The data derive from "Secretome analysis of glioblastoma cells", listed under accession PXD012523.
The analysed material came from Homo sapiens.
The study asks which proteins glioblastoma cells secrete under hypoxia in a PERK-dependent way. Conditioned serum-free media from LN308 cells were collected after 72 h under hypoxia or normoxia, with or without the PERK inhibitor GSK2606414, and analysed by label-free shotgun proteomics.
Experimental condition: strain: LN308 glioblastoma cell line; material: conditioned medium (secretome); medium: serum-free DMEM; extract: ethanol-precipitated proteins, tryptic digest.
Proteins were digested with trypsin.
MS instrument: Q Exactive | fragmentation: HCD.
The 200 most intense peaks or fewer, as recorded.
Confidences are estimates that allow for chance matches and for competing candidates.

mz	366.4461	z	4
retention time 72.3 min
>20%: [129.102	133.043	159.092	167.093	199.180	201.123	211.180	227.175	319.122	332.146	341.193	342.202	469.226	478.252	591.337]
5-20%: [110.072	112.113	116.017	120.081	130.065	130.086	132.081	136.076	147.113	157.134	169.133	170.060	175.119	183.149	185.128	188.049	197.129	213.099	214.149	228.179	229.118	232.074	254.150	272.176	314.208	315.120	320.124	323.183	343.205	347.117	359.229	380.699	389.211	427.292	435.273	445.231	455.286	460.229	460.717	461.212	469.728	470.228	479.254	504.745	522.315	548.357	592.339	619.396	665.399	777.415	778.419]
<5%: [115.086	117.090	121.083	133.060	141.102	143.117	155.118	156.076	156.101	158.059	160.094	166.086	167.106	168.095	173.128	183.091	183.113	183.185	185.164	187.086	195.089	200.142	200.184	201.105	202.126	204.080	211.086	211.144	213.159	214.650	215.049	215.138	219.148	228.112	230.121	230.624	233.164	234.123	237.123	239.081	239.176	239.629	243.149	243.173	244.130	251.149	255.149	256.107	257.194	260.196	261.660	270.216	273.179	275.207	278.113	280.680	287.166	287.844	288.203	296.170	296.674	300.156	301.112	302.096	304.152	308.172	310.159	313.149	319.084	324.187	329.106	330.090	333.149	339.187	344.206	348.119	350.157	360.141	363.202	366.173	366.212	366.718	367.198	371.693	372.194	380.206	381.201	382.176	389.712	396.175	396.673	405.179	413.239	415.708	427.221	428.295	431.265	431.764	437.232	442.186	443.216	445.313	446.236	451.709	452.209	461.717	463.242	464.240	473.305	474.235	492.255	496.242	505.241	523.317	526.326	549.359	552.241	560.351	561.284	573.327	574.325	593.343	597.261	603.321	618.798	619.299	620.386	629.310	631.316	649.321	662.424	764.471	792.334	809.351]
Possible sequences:
1) LLDIAC[Carbamidomethyl]WIHH[Carbamidomethyl]K, strong, 90%
Modifications: carbamidomethylation on C6 and carbamidomethylation on H10
Molecular formula: C67H103N19O16S
Calculated monoisotopic mass: 1461.7551 Da
Bonds covered: 9 of 10
Precursor neutral mass: 1461.755 Da
Order taken from the database: none
Peak assignments: 147.11 y1 +K, 341.19 y2 +H[Carbamidomethyl], 478.25 y3 +H, 239.63 y3++, 591.34 y4 +I, 296.17 y4++, 777.42 y5 +W, 389.21 y5++, 469.23 y6++ +C[Carbamidomethyl], 504.75 y7++ +A, 561.28 y8++ +I, 618.80 y9++ +D, 227.18 b2 +LL, 342.20 b3 +D, 455.29 b4 +I, 526.33 b5 +A, 129.10 y1-H2O, 130.09 y1-NH3, 323.18 y2-H2O, 573.33 y4-H2O, 380.70 y5-NH3++, 460.72 y6-NH3++, 199.18 a2, 314.21 a3, 427.29 a4, 157.13 int IA-CO, 185.13 int IA, 201.12 int LD-CO, 204.08 int AC[Carbamidomethyl]-CO, 229.12 int LD, 232.07 int AC[Carbamidomethyl], 251.15 int IH, 300.16 int DIA, 304.15 int HH[Carbamidomethyl]-CO, 319.12 int C[Carbamidomethyl]W-CO, 332.15 int HH[Carbamidomethyl], 347.12 int C[Carbamidomethyl]W, 413.24 int LDIA, 437.23 int WIH, 445.23 int IHH[Carbamidomethyl], 597.26 int C[Carbamidomethyl]WIH, 110.07 imm(H), 133.04 imm(C(cam)), 159.09 imm(W), 160.09 imm(W) 13C, 200.18 a2 13C, 202.13 int LD-CO 13C, 228.18 b2 13C, 230.12 int LD 13C, 296.67 y4++ 13C, 320.12 int C[Carbamidomethyl]W-CO 13C, 324.19 y2-H2O 13C, 333.15 int HH[Carbamidomethyl] 13C, 343.21 b3 13C, 344.21 b3 13C2, 348.12 int C[Carbamidomethyl]W 13C, 381.20 y5-NH3++ 13C, 389.71 y5++ 13C, 428.30 a4 13C, 446.24 int IHH[Carbamidomethyl] 13C, 469.73 y6++ 13C, 470.23 y6++ 13C2, 479.25 y3 13C, 574.33 y4-H2O 13C, 592.34 y4 13C, 593.34 y4 13C2, 778.42 y5 13C